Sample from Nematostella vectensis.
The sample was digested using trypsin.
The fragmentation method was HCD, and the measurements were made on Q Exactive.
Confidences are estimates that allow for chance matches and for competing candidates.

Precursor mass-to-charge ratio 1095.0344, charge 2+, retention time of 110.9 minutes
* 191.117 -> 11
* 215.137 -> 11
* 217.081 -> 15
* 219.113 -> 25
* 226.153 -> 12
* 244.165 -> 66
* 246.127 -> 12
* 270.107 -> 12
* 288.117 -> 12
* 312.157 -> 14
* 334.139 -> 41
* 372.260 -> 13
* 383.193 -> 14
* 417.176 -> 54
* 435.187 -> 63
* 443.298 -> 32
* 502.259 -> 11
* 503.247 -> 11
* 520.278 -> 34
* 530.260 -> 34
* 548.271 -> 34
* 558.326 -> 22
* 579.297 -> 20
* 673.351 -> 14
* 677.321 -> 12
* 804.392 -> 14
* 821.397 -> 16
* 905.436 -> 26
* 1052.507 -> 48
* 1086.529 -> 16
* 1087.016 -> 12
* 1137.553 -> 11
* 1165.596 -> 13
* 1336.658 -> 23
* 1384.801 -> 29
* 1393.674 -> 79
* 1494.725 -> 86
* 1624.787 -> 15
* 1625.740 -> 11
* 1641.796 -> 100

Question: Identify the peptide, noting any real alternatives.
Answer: FADTIFTGGNIFTMDDAKPK (confidence 0.99)

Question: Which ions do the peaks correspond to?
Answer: 191.117 = a2 | 215.137 = TI internal | 217.081 = DT internal | 219.113 = b2 | 226.153 = y2-H2O | 244.165 = y2 | 270.107 = ADT-H2O internal | 288.117 = ADT internal | 334.139 = b3 | 372.260 = y3 | 417.176 = b4-H2O | 435.187 = b4 | 443.298 = y4 | 520.278 = a5 | 530.260 = b5-H2O | 548.271 = b5 | 558.326 = y5 | 673.351 = y6 | 804.392 = y7 | 821.397 = y15²⁺ | 905.436 = y8 | 1052.507 = y9 | 1086.529 = p-NH3²⁺ | 1137.553 = b11 | 1165.596 = y10 | 1336.658 = y12 | 1393.674 = y13 | 1494.725 = y14 | 1641.796 = y15

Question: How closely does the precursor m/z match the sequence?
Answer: Error +1.5 ppm vs. calculated m/z 1095.0328.

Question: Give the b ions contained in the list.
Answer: b2, b3, b4, b5 and b11.

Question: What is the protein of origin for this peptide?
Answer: Amidohydrolase 3 domain-containing protein (NEMVEDRAFT_v1g202708, A7RVE1), residues 6 to 25; number of other genes with the same peptide: 2.

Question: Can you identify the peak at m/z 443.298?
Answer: The signal at m/z 443.298 is annotated y4: the last 4 residues (AKPK), charge 1+.